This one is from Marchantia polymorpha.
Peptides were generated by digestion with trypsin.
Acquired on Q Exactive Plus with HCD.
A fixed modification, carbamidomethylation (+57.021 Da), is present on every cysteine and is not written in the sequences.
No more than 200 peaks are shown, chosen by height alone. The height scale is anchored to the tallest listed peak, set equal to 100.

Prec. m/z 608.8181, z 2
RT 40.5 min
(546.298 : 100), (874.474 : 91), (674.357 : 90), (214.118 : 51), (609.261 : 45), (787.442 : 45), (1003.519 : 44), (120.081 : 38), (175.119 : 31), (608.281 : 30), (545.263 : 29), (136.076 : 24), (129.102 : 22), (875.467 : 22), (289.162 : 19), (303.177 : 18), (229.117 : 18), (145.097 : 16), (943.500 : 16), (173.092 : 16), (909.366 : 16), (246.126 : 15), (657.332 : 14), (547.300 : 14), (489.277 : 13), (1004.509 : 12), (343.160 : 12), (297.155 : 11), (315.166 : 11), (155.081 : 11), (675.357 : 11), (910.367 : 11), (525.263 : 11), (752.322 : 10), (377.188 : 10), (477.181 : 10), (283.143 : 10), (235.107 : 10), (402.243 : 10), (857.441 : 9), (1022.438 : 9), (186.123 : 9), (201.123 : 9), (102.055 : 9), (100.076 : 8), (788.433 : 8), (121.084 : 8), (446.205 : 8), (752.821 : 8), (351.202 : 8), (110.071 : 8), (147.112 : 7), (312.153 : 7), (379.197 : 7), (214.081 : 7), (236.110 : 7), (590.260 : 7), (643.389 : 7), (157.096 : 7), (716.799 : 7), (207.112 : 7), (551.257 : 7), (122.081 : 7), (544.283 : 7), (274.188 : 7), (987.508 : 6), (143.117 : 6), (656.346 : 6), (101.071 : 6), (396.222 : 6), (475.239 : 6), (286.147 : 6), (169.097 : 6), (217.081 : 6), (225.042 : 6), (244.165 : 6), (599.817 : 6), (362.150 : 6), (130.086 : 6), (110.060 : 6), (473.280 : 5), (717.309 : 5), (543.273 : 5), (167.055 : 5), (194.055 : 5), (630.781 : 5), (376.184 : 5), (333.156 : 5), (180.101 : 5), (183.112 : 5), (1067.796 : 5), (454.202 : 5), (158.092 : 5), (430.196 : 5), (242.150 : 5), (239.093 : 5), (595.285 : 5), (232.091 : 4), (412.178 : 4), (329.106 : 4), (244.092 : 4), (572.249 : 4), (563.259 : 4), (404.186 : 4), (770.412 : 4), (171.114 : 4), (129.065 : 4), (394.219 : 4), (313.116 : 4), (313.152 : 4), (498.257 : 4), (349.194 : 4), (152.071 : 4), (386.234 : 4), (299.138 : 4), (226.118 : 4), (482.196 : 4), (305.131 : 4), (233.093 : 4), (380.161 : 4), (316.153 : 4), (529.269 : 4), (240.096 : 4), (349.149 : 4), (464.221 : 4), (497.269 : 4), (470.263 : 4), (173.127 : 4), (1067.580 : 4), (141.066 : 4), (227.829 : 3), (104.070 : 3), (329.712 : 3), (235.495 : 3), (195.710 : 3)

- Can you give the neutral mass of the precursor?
  1215.622 Da, obtained as 2 × (m/z − 1.00728).

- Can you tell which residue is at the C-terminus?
  R, arginine.

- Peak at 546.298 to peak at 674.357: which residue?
  Observed 128.059, residue mass 128.059, matched to glutamine (Q).

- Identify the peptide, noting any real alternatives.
  1. GGVESLQGSVQR (high, 99%)

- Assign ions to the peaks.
  175.119  y1
303.177  y2
402.243  y3
489.277  y4
546.298  y5
674.357  y6
787.442  y7
394.219  y7^2
874.474  y8
1003.519  y9
214.118  b3
343.160  b4
430.196  b5
543.273  b6
158.092  y1-17
286.147  y2-17
529.269  y5-17
656.346  y6-18
657.332  y6-17
770.412  y7-17
857.441  y8-17
412.178  b5-18
525.263  b6-18
186.123  a3
315.166  a4
599.817  parent-18^2
129.102  int GV-28
157.096  int GV
173.127  int SL-28
183.112  int SL-18
201.123  int SL
217.081  int ES
229.117  int VE
242.150  int LQ
101.071  Q immonium
102.055  E immonium
547.300  y5 M+1
675.357  y6 M+1

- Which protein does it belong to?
  Conserved oligomeric Golgi complex subunit 5 (AXG93_2145s1930, A0A176VZR9), residues 147 to 158.

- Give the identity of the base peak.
  The peak at m/z 546.298 comes from y5, that is, the last 5 residues (GSVQR), charge 1+.